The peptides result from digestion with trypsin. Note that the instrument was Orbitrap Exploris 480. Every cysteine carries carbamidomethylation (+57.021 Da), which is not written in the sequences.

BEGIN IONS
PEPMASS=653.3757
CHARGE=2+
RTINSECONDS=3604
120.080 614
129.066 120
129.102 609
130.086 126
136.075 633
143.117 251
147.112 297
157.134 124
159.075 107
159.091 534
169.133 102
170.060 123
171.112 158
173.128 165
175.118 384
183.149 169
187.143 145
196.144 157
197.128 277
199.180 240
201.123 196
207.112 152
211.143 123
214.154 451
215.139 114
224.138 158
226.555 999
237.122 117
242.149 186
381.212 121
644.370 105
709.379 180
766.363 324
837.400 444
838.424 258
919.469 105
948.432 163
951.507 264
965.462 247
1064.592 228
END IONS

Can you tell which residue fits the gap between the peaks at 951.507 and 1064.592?
A difference of 113.085 is observed; it matches leucine or isoleucine (L/I), residue mass 113.084.

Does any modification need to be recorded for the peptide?
Nope.

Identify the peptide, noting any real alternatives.
QILLETVQYAK
Chance of being right: 0.99
Also possible: none

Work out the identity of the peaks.
147.112 → y(1)+
381.212 → y(3)+
709.379 → y(6)+
838.424 → y(7)+
951.507 → y(8)+
1064.592 → y(9)+
242.149 → b(2)+
129.102 → y(1)-H2O+
130.086 → y(1)-NH3+
201.123 → y(2)-NH3+
224.138 → b(2)-H2O+
214.154 → a(2)+
644.370 → prec-H2O++
136.075 → imm Y

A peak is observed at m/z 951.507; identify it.
m/z 951.507 is assigned as y(8)+, that is, the last 8 residues (LETVQYAK), charge 1+.

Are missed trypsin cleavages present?
The peptide contains none.

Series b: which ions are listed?
b2.

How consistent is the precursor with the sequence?
theoretical_mz=653.3743; error=+2.2 ppm.